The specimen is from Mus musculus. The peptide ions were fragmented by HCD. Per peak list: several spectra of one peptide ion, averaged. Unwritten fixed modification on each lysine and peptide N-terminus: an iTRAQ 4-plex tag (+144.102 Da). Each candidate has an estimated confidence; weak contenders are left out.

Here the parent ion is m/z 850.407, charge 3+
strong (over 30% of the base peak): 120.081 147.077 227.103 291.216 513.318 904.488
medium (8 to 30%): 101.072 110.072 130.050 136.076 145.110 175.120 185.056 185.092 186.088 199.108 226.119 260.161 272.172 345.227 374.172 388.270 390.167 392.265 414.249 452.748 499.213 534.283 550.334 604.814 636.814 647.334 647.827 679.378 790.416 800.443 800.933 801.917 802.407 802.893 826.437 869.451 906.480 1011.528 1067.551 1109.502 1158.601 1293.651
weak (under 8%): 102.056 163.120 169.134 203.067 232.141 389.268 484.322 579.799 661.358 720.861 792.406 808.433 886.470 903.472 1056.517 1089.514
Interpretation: TVS[Phospho]VPSEGQFPEYPQEGTTK
P(correct): 95%
Runners-up: none
Matched intensity: 70%
Marked peaks: 101.07 (Imm-Q), 102.06 (Imm-E), 120.08 (Imm-F), 136.08 (Imm-Y), 145.11 (cleaved tag), 185.09 (int PS), 186.09 (int GQ), 199.11 (int PE-CO), 226.12 (int PQ), 227.10 (int PE), 291.22 (y1), 345.23 (b2), 374.17 (int FPE), 390.17 (int PEY), 392.27 (y2), 414.25 (b3-H3PO4), 452.75 (y7²⁺), 499.21 (int PSEGQ), 513.32 (b4-H3PO4), 534.28 (y8²⁺), 550.33 (y4), 647.33 (y10²⁺), 647.83 (y10²⁺ 13C), 661.36 (y5-H2O), 679.38 (y5), 720.86 (y11²⁺), 790.42 (y6-NH3), 826.44 (b7-H3PO4), 886.47 (y7-H2O), 904.49 (y7), 1011.53 (b9-H3PO4), 1067.55 (y8), 1109.50 (b9), 1158.60 (b10-H3PO4), 1293.65 (y10)